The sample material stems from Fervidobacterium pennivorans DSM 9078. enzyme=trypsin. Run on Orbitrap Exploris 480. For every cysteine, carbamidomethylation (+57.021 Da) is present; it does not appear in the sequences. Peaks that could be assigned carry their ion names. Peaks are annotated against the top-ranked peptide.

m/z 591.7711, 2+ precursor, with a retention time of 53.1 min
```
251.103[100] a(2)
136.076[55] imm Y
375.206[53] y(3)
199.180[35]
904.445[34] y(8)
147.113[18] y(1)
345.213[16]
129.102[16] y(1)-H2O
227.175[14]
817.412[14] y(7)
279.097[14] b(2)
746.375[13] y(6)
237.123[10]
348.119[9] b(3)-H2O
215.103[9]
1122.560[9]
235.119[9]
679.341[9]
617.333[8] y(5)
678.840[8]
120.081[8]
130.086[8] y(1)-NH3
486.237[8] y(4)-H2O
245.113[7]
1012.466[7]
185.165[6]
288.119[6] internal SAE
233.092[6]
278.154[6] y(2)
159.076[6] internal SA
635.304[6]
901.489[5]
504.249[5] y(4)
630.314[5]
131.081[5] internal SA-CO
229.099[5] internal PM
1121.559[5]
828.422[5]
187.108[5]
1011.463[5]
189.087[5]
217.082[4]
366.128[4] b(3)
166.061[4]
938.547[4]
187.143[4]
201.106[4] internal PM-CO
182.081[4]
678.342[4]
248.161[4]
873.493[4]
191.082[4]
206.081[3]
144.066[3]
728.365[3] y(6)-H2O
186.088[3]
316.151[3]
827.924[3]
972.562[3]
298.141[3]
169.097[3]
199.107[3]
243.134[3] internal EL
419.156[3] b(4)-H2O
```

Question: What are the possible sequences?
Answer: DYSAELEPMK
ID confidence: 99%